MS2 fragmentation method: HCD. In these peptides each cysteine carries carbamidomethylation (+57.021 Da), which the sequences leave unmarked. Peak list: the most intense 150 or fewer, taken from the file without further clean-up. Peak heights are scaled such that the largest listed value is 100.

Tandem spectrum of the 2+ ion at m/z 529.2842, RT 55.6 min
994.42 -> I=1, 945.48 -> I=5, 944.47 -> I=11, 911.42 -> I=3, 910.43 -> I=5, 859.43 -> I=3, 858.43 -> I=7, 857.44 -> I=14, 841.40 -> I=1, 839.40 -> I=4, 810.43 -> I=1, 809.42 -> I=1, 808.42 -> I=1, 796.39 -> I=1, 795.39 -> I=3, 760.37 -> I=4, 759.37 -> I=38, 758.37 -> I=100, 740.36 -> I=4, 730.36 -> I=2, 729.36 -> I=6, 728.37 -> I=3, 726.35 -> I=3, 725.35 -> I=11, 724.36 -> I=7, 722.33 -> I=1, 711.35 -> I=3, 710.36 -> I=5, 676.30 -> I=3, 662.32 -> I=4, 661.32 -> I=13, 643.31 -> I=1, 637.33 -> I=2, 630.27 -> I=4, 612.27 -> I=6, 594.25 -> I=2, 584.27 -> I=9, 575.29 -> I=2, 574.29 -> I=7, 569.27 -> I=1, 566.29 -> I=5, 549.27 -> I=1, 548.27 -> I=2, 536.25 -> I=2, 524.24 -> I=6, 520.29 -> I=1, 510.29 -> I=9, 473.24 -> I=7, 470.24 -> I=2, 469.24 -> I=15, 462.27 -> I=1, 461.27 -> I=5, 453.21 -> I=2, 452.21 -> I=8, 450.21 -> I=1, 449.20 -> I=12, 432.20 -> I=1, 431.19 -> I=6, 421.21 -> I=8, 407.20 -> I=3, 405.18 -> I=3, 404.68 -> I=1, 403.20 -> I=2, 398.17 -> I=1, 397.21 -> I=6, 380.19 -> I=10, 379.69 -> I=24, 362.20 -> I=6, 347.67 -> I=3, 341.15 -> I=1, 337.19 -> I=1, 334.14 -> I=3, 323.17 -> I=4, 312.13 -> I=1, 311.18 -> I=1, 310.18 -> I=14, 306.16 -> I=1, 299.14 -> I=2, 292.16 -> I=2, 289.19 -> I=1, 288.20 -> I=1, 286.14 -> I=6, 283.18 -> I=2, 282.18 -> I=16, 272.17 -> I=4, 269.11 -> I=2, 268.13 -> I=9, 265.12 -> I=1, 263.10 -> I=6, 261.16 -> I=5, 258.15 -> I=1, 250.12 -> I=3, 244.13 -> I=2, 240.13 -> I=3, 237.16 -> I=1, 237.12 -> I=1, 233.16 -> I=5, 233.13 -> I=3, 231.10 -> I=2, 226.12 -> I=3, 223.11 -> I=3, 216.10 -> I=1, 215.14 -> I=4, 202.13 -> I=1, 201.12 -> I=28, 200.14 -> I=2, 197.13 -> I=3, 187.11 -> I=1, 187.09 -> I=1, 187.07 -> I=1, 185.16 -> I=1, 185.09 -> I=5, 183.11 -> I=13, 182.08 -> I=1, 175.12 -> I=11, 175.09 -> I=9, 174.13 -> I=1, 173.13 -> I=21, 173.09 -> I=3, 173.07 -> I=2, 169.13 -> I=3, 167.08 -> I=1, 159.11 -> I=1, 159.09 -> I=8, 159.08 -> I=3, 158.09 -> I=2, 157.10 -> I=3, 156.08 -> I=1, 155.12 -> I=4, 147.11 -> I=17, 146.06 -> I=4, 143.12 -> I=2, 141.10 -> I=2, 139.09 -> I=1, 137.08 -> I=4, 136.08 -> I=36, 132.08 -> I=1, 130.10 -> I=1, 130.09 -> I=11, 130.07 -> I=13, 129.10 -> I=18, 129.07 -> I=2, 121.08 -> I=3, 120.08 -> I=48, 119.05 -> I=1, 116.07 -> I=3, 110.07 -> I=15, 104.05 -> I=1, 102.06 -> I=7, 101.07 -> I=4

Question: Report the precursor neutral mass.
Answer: 1056.554 Da, found by subtracting 1.00728 from the m/z and multiplying the difference by 2.

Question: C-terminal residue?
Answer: That is lysine (K).

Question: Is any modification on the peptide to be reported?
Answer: No reportable modification.

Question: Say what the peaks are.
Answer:
| m/z | ion |
|---|---|
| 129.10 | y1-18 |
| 130.09 | y1-17 |
| 136.08 | Y immonium |
| 137.08 | Y immonium isotope |
| 147.11 | y1 |
| 157.10 | PS-28 internal |
| 159.11 | SV-28 internal |
| 167.08 | PS-18 internal |
| 169.13 | VP-28 internal |
| 173.13 | a2 |
| 174.13 | a2 isotope |
| 183.11 | b2-18 |
| 185.09 | PS internal |
| 187.11 | SV internal |
| 197.13 | VP internal |
| 201.12 | b2 |
| 202.13 | b2 isotope |
| 237.12 | TY-28 internal |
| 265.12 | TY internal |
| 268.13 | PST-18 internal |
| 282.18 | b3-18 |
| 283.18 | b3-18 isotope |
| 286.14 | PST internal |
| 292.16 | y2-18 |
| 310.18 | y2 |
| 311.18 | y2 isotope |
| 379.69 | y6^2 |
| 380.19 | y6^2 isotope |
| 449.20 | PSTY internal |
| 450.21 | PSTY internal isotope |
| 473.24 | y3 |
| 574.29 | y4 |
| 575.29 | y4 isotope |
| 612.27 | PSTYY internal |
| 643.31 | y5-18 |
| 661.32 | y5 |
| 662.32 | y5 isotope |
| 740.36 | y6-18 |
| 758.37 | y6 |
| 759.37 | y6 isotope |
| 857.44 | y7 |
| 944.47 | y8 |
| 945.48 | y8 isotope |

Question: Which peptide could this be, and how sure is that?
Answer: LSVPSTYYK
Match confidence: 0.99
Also possible: none

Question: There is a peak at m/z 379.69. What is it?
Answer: At m/z 379.69: y6^2, corresponding to the last 6 residues (PSTYYK), charge 2+.